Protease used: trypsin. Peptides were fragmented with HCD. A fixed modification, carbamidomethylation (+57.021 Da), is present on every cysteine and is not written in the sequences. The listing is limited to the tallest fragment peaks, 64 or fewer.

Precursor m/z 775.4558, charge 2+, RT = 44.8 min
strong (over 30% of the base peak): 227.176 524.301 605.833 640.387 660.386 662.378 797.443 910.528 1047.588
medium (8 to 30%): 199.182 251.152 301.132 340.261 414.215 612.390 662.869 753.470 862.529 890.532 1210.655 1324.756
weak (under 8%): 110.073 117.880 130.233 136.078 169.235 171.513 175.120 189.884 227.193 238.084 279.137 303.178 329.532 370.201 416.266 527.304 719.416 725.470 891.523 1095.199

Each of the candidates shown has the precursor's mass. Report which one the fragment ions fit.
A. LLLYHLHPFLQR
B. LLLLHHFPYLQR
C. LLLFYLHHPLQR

Option A, LLLYHLHPFLQR. The matched b and y ions number 16 for A, 8 for B and 8 for C.

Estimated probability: 0.99
Identified fragments:
- y5, 660.386
- y6, 797.443
- y7, 910.528
- y8, 1047.588
- b2, 227.176
- y10(2+), 662.378
- b5, 640.387
- y8(2+), 524.301
- y9(2+), 605.833
- b6, 753.470
- y9, 1210.655
- internal LYH, 414.215
- b7, 890.532
- a2, 199.182
- b3, 340.261
- a5, 612.390
- internal YH, 301.132
- internal HL, 251.152
- a7, 862.529
- y1, 175.120
- immonium H, 110.073
- a6, 725.470
- internal LLYH, 527.304
- y3, 416.266
- y2, 303.178
- immonium Y, 136.078